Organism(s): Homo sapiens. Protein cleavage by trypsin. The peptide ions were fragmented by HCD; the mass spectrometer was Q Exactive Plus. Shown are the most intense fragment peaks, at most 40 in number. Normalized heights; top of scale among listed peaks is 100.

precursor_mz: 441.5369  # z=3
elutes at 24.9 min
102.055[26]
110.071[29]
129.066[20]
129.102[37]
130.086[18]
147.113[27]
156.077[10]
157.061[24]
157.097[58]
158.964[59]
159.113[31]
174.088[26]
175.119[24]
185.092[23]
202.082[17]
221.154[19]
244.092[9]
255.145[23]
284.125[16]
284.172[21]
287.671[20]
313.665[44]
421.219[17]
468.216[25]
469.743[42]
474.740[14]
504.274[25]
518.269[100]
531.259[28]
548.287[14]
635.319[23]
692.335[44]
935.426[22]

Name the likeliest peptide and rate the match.
NSSVNEGSTYHK [99%]

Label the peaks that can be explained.
102.055 (immonium E), 110.071 (immonium H), 129.102 (y1-H2O), 130.086 (y1-NH3), 147.113 (y1), 174.088 (a2), 202.082 (b2), 284.172 (y2), 468.216 (y8^2), 531.259 (y4-NH3), 548.287 (y4), 635.319 (y5), 692.335 (y6), 935.426 (y8)

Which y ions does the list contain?
y1, y2, y4, y5, y6 and y8.

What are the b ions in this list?
b2.

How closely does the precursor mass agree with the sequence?
The calculated m/z comes out at 441.5372, for an error of -0.7 ppm.

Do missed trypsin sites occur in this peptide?
There are none.